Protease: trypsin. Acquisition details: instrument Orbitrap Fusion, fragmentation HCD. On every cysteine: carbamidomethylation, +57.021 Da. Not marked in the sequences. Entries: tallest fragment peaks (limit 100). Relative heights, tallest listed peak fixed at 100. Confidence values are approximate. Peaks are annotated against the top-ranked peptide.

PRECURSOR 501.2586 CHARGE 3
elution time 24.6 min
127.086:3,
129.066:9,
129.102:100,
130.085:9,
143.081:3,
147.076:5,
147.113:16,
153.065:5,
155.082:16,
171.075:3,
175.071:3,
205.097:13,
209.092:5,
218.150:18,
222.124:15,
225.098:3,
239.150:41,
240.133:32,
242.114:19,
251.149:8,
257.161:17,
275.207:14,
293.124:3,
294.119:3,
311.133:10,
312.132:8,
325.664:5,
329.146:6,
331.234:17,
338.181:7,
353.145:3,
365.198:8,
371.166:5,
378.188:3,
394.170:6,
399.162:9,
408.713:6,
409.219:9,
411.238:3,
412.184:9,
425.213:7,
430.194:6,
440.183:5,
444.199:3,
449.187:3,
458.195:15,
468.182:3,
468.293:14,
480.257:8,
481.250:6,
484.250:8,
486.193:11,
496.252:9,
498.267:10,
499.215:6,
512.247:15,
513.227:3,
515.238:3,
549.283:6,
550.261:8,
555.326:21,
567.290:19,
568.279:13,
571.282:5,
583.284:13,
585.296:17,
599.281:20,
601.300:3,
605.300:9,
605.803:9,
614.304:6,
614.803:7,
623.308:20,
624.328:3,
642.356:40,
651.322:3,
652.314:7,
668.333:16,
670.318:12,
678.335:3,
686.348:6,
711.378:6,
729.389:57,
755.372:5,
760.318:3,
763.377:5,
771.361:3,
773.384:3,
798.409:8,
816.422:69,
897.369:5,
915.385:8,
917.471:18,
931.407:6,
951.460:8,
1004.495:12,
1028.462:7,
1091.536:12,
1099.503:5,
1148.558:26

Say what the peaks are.
147.113 y1 | 218.150 y2 | 331.234 y3 | 468.293 y4 | 555.326 y5 | 642.356 y6 | 729.389 y7 | 365.198 y7(2+) | 816.422 y8 | 408.713 y8(2+) | 917.471 y9 | 1004.495 y10 | 1091.536 y11 | 1148.558 y12 | 623.308 y13(2+) | 257.161 b2 | 411.238 b4 | 498.267 b5 | 585.296 b6 | 686.348 b7 | 773.384 b8 | 678.335 b14(2+) | 129.102 y1-H2O | 130.085 y1-NH3 | 711.378 y7-H2O | 798.409 y8-H2O | 614.304 y13-H2O(2+) | 239.150 b2-H2O | 240.133 b2-NH3 | 480.257 b5-H2O | 567.290 b6-H2O | 568.279 b6-NH3 | 668.333 b7-H2O | 755.372 b8-H2O | 378.188 b8-H2O(2+) | 127.086 internal PG-CO | 147.076 internal SS-CO | 155.082 internal PG | 175.071 internal SS | 225.098 internal SH | 242.114 internal PGS | 251.149 internal HL | 294.119 internal SSH-H2O | 312.132 internal SSH | 329.146 internal PGSS | 338.181 internal SHL | 399.162 internal SSSH | 409.219 internal SHLA | 425.213 internal SSHL | 430.194 internal PGSST | 614.803 y13-H2O(2+) 13C

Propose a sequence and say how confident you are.
- KQPGSSTSSSSHLAK, 0.99

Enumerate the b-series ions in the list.
b2, b4, b5, b6, b7, b8 and b14.

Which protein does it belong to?
ORC ubiquitin ligase 1 (OBI1, Q5W0B1), residues 300 to 314.

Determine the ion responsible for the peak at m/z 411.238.
Ion: b4. m/z: 411.238. Corresponds to the first 4 residues (KQPG), charge 1+.